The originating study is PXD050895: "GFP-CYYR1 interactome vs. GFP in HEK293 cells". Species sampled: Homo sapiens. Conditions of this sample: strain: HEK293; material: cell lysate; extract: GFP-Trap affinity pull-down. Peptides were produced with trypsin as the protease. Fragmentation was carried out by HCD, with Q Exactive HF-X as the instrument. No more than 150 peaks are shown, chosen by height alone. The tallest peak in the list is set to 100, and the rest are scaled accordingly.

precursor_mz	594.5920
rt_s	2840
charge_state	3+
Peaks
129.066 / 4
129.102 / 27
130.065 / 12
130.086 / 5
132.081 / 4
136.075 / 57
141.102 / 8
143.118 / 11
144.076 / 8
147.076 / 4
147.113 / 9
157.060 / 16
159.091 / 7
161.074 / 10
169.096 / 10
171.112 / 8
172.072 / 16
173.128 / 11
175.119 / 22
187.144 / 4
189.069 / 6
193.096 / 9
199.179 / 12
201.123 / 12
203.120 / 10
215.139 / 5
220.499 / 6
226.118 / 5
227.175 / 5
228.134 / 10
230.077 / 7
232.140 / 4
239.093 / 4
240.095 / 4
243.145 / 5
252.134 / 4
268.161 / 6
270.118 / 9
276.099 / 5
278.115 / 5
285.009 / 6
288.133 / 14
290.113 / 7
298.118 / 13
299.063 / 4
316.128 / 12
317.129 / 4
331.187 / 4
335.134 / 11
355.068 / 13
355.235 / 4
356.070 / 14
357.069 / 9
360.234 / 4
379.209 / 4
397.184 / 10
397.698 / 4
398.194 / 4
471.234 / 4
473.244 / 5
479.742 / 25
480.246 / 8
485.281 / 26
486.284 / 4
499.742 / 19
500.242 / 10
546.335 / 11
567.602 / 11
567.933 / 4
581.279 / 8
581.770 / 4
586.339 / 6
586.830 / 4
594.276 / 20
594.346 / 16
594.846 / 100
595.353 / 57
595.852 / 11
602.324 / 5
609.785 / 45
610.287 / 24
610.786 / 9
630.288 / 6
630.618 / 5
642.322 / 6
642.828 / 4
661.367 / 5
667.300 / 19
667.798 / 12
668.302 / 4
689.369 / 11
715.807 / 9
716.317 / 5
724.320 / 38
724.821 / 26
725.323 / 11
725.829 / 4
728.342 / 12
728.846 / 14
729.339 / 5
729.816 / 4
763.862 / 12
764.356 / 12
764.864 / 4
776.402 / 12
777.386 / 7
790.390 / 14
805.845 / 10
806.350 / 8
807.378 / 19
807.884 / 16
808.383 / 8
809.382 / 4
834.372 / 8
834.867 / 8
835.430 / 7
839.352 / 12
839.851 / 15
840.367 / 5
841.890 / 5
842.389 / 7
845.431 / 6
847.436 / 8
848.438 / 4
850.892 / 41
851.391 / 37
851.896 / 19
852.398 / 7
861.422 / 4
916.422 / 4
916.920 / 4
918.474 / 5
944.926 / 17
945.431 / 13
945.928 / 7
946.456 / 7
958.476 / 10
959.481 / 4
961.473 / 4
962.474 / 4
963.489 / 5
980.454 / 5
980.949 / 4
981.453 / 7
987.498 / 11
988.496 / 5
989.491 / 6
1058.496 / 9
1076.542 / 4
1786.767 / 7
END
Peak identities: y1 (175.119), y2 (232.140), y3 (379.209), y4(2+) (268.161), y7(2+) (397.698), y8(2+) (471.234), y9(2+) (499.742), y10(2+) (581.279), y11(2+) (609.785), y12(2+) (667.300), y13(2+) (724.320), y14(2+) (805.845), y15(2+) (834.372), b2 (172.072), b3 (335.134), y9-NH3 (981.453), y13-NH3(2+) (715.807), a2 (144.076), internal GYG (278.115), imm(Y) (136.075), y9(2+)+i (500.242), y11(2+)+i (610.287), y11(2+)+2i (610.786), y12(2+)+i (667.798), y12(2+)+2i (668.302), y13(2+)+i (724.821), y13(2+)+2i (725.323), y13(2+)+3i (725.829), y14(2+)+i (806.350), y15(2+)+i (834.867)
Proposed peptides:
- NGYNDGYGFGSDRFGR 0.99
Modifications: none
Chemical formula: C77H104N24O26
Calculated mass: 1780.7554 Da
Matched intensity: 26%
Source protein: Heterogeneous nuclear ribonucleoprotein H (HNRNPH1, P31943)
Protein's organism: Homo sapiens
Neutral mass: 1780.754 Da
Order not shown by the fragments: G10-D12